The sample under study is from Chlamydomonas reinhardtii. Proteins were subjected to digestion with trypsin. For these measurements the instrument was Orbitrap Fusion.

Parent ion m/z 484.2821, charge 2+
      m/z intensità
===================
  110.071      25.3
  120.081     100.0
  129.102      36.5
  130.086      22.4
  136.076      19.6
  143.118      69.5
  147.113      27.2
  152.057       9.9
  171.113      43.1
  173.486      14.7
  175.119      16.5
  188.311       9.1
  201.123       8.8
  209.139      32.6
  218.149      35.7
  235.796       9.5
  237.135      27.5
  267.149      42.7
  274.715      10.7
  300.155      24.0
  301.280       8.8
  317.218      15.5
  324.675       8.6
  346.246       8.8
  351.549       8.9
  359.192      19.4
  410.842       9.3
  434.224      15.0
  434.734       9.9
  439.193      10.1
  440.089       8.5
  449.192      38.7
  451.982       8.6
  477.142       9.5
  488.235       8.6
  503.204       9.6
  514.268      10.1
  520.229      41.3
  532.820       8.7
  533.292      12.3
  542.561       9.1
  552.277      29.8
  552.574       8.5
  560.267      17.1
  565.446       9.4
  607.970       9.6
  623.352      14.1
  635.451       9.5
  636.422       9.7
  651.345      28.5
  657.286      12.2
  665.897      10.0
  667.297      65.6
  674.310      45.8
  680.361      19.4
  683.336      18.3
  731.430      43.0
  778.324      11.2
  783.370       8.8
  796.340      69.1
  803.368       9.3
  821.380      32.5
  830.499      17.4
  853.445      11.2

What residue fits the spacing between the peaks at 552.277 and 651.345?
The separation is 99.068, consistent with valine (V) at residue mass 99.068.

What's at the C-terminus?
Lysine, i.e. K.

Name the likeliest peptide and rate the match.
HVSDLVVAK, near certain, 99%

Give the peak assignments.
731.430 y7, 129.102 y1-H2O, 218.149 y2, 209.139 a2, 552.277 b5, 651.345 b6, 237.135 b2, 147.113 y1, 110.071 imm(H), 130.086 y1-NH3, 830.499 y8, 317.218 y3, 623.352 a6, 439.193 b4, 201.123 y2-NH3

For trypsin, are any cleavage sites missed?
No missed cleavages.